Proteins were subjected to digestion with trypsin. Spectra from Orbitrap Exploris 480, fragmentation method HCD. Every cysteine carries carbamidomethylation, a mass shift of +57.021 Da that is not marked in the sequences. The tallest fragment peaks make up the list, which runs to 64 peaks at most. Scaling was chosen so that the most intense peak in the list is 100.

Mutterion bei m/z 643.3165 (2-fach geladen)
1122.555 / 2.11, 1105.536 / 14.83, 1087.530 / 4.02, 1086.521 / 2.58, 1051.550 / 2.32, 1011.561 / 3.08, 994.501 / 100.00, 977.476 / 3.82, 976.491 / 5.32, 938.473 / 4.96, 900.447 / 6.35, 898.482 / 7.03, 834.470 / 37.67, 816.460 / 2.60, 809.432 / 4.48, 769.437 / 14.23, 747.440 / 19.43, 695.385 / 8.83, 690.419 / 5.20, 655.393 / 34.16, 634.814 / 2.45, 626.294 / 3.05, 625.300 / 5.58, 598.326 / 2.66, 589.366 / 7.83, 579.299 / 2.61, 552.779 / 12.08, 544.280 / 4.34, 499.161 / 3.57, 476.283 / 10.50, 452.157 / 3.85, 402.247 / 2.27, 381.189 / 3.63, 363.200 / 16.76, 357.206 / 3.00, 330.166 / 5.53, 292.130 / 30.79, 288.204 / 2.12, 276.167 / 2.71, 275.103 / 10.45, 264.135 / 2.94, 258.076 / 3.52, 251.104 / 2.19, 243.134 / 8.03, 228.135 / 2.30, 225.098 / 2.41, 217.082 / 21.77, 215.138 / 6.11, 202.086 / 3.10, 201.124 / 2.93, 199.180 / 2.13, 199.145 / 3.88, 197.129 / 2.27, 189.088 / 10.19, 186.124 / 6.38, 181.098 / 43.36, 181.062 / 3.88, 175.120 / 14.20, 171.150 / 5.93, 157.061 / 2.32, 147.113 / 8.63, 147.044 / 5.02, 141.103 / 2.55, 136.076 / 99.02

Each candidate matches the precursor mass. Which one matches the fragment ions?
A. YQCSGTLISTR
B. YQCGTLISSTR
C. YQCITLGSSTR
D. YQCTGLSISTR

Select A (YQCSGTLISTR). b and y ions that find a matching peak: 12 for A, 8 for B, 8 for C and 9 for D.

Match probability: 99%
Peak labels: immonium Y = 136.076, y1 = 175.120, ST internal = 189.088, TL-H2O internal = 197.129, IS internal = 201.124, TL internal = 215.138, a2 = 264.135, b2-NH3 = 275.103, y2 = 276.167, b2 = 292.130, y3 = 363.200, b3 = 452.157, y4 = 476.283, y10-H2O 2+ = 552.779, y5 = 589.366, y6 = 690.419, y7 = 747.440, y8-H2O = 816.460, y8 = 834.470, y9-H2O = 976.491, y9-NH3 = 977.476, y9 = 994.501, y10-NH3 = 1105.536, y10 = 1122.555